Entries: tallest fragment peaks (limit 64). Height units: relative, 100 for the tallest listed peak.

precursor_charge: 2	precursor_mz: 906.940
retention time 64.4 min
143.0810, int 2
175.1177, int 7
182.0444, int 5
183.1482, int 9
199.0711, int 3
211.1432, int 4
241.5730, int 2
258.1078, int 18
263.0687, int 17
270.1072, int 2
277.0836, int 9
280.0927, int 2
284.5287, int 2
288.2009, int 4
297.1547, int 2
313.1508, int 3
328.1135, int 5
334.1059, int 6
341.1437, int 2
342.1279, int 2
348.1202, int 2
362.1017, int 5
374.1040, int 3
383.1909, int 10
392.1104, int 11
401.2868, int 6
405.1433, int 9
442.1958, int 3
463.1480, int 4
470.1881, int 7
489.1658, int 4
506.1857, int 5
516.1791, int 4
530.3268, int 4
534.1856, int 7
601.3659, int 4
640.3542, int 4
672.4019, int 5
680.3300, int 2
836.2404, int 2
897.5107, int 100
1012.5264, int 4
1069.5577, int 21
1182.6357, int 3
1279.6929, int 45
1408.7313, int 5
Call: AADM[Oxidation]EPIGDPQAAELLR
Probability correct: 99%
Next best: none close
Chemical formula: C76H125N21O28S | Calculated monoisotopic mass: 1811.8724 Da | Matched intensity: 89% | Bond coverage: 14 of 16 | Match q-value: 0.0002 | Protein: Putative helicase (NITMOv2_3787, A0A0K2GGT4) | Protein's organism: Nitrospira moscoviensis | Precursor neutral mass: 1811.865 Da | Residues the ladder does not order: P10-Q11
Peaks accounted for: y1 (175.1177), y2 (288.2009), y3 (401.2868), y4 (530.3268), y5 (601.3659), y6 (672.4019), y8 (897.5107), y9 (1012.5264), y10 (1069.5577), y11 (1182.6357), y12 (1279.6929), y12²⁺ (640.3542), y13 (1408.7313), b2 (143.0810), b3 (258.1078), b4 (405.1433), b5 (534.1856), b4-CH4SO (341.1437), b5-CH4SO (470.1881), b5-H2O (516.1791), a5 (506.1857), internal PI-CO (183.1482), internal PI (211.1432), internal DM[Oxidation] (263.0687), internal GDP (270.1072), internal M[Oxidation]E (277.0836), internal PQA (297.1547), internal ADM[Oxidation] (334.1059), internal PIGD (383.1909), internal DM[Oxidation]E (392.1104), internal ADM[Oxidation]E (463.1480), internal DM[Oxidation]EP (489.1658)

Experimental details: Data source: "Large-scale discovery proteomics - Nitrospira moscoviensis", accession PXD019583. Sample from Nitrospira moscoviensis. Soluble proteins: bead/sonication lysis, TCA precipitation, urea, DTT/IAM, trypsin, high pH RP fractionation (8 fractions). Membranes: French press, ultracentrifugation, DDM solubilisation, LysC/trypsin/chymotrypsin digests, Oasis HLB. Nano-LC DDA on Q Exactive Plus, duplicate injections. Sample details: run type: fraction series; strain: M-1; genome: NZ_CP011801.1; material: cells; medium: NOB mineral salts medium with nitrite; setting: membrane bioreactor, steady state; extract: soluble protein fraction, high pH reversed-phase fractionated; fraction: high pH fraction 2. Protease used: trypsin.